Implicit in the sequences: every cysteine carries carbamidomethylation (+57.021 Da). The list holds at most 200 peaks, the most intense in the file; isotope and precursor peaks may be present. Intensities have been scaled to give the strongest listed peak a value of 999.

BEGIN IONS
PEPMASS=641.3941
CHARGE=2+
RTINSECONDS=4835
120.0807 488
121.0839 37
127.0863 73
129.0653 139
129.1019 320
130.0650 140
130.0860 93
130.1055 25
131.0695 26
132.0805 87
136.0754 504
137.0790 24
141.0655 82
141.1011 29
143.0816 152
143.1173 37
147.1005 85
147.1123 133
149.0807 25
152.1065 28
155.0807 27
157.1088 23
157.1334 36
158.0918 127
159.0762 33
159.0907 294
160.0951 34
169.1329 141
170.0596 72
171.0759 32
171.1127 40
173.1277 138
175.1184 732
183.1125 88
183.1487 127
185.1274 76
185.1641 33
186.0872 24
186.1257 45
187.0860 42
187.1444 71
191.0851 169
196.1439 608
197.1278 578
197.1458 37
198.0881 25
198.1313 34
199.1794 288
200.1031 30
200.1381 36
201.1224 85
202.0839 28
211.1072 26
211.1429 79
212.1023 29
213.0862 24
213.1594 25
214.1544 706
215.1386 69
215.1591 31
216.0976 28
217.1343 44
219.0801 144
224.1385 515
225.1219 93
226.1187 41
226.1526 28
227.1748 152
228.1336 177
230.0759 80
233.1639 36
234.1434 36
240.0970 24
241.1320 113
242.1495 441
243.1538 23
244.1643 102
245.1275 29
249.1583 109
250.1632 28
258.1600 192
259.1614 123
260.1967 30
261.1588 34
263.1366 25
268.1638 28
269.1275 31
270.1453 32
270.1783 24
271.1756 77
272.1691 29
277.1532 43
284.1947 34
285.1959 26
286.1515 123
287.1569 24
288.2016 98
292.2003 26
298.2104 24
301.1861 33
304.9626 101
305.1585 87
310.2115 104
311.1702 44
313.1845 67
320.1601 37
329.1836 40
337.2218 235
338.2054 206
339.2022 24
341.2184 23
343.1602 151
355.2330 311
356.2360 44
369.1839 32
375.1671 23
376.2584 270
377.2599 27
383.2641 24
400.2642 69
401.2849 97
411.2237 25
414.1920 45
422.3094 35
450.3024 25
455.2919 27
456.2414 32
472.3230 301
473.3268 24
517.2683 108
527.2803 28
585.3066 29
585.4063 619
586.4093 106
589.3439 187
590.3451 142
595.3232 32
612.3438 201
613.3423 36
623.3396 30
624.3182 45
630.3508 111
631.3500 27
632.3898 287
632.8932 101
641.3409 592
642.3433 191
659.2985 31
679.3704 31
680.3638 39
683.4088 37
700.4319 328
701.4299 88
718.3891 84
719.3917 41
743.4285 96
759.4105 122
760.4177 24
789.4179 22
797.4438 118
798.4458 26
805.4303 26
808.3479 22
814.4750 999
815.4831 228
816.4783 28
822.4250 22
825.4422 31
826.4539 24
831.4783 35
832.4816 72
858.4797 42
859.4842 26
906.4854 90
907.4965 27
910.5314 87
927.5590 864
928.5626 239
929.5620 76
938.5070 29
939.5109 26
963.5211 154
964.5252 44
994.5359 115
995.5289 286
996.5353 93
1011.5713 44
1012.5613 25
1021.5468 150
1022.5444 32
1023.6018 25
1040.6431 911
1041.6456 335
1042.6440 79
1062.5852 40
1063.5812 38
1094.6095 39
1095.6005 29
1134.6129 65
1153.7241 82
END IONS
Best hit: QLLLNDIALLR (99%)
Mods: none
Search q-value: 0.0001
Taxon: Mus musculus
Precursor neutral mass: 1280.774 Da
Order not shown by the fragments: none
Explained peaks:
157.1088 → y1-H2O+
157.1334 → internal IA-CO
158.0918 → y1-NH3+
175.1184 → y1+
185.1274 → internal IA
199.1794 → internal LL-CO
200.1381 → internal LN-CO
214.1544 → a2+
215.1591 → a2+ iso1
224.1385 → b2-H2O+
225.1219 → b2-NH3+
227.1748 → internal LL
228.1336 → internal LN
230.0759 → internal ND
242.1495 → b2+
243.1538 → b2+ iso1
271.1756 → y2-NH3+
288.2016 → y2+
298.2104 → internal IAL
337.2218 → b3-H2O+
338.2054 → b3-NH3+
341.2184 → internal LLN
343.1602 → internal LND
355.2330 → b3+
356.2360 → b3+ iso1
401.2849 → y3+
450.3024 → b4-H2O+
455.2919 → y4-NH3+
456.2414 → internal LLND
472.3230 → y4+
473.3268 → y4+ iso1
585.4063 → y5+
586.4093 → y5+ iso1
632.3898 → precursor-H2O++
632.8932 → precursor-H2O++ iso1
679.3704 → b6-H2O+
680.3638 → b6-NH3+
683.4088 → y6-NH3+
700.4319 → y6+
701.4299 → y6+ iso1
797.4438 → y7-NH3+
798.4458 → y7-NH3+ iso1
814.4750 → y7+
815.4831 → y7+ iso1
910.5314 → y8-NH3+
927.5590 → y8+
928.5626 → y8+ iso1
929.5620 → y8+ iso2
1040.6431 → y9+
1041.6456 → y9+ iso1
1042.6440 → y9+ iso2
1153.7241 → y10+

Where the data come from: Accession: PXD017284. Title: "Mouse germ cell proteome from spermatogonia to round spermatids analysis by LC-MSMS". The sample comes from Mus musculus. Conditions of this sample: material: male germ cells; fraction: fraction 5. Protease used: trypsin. Spectra were recorded on Q Exactive HF using HCD fragmentation.